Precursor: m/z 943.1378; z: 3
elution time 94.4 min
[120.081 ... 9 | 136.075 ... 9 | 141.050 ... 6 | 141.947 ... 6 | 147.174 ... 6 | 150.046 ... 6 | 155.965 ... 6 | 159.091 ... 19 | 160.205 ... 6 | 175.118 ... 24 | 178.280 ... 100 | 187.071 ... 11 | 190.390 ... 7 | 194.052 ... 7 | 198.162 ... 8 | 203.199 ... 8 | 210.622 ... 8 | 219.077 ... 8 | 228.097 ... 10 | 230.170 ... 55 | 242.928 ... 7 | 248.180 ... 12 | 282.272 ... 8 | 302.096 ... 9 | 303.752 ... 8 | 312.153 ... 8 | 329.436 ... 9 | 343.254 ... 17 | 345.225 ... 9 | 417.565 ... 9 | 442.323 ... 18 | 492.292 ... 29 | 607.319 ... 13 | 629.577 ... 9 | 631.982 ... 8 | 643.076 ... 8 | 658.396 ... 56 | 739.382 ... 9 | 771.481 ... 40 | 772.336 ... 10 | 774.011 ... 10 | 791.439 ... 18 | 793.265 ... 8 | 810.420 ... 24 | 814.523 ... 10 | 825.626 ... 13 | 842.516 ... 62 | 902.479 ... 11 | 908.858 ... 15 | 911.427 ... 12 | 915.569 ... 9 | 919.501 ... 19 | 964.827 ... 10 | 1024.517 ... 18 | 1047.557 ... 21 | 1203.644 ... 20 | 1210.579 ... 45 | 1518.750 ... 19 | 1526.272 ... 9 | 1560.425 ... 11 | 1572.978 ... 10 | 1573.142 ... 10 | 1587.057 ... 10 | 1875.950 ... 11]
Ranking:
#1 GSRPGAVGGAVDADVGEEGVQQALDFAVR: 0.90
Elemental formula: C119H191N37O43 | Precursor error: +0.7 ppm | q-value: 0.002 | Measured neutral mass: 2826.392 Da | Order taken from the database: G1-G9, V11-D12, A13-D14, G16-E18, G19-V20, A23-L24, A27-V28
Fragment annotation:
mz,ion
175.118,y1
345.225,y3
492.292,y4
607.319,y5
791.439,y7
919.501,y8
1047.557,y9
1203.644,y11
1518.750,y14
739.382,b9
810.420,b10
1024.517,b12
1210.579,b14
902.479,y8-NH3
302.096,internal DAD
120.081,imm F

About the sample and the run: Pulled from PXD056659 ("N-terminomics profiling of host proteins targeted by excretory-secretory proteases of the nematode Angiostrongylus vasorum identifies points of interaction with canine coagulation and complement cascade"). Organisms in this study: Canis lupus familiaris and Angiostrongylus vasorum. The study asks which canine blood proteins are cleaved by excretory/secretory proteins (ESP, containing proteases) of the nematode Angiostrongylus vasorum. Plasma and serum from 5 healthy dogs were incubated with ESP or PBS. N-terminal peptides were enriched by TAILS with TMT10plex labelling, so each run holds all 10 samples of one material, injected in technical triplicate. Sample conditions: material: serum; health: healthy; tmt channels: Angiostrongylus vasorum ESP-treated and PBS control, 5 dogs each; extract: post-polymer N-terminal peptides (TAILS). Digest: trypsin. The mass spectrometer used was Orbitrap Fusion Lumos, with HCD as the fragmentation method.